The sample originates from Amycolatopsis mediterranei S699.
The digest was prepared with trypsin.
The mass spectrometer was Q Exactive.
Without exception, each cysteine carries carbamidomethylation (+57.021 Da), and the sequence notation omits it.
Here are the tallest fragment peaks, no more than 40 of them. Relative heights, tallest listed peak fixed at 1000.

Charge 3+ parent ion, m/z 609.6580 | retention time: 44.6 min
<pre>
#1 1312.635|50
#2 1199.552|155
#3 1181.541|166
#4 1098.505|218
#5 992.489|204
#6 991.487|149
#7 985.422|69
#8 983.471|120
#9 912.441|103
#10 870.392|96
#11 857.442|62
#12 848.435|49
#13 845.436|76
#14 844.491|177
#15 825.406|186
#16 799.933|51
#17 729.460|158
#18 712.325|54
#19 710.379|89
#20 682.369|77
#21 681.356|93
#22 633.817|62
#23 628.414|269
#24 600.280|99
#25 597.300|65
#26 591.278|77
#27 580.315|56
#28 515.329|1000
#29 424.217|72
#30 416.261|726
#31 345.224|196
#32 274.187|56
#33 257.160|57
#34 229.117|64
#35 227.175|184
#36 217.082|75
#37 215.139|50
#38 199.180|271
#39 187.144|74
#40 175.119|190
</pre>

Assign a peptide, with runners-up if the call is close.
IDDRPIDSADTLVAAVR, probability 0.99

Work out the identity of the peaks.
{"y1": 175.12, "y2": 274.19, "y3": 345.22, "y4": 416.26, "y5": 515.33, "y6": 628.41, "y7": 729.46, "y8": 844.49, "y15^2+": 799.93, "y16^2+": 857.44, "b2": 229.12, "b5": 597.30, "b6": 710.38, "b7": 825.41, "b8": 912.44, "b9": 983.47, "b10": 1098.51, "b11": 1199.55, "b11^2+": 600.28, "b12": 1312.64, "y2-NH3": 257.16, "y16-H2O^2+": 848.44, "b11-H2O": 1181.54, "b11-H2O^2+": 591.28, "int(TL-CO)": 187.14, "int(TL)": 215.14, "int(DT)": 217.08}

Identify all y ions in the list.
y1, y2, y3, y4, y5, y6, y7, y8, y15 and y16.

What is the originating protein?
Serine protease PepD (RAM_42775, A0A9R0P622), residues 425 to 441.

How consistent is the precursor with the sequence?
Taking 609.6584 as the calculated m/z, the error equals -0.7 ppm.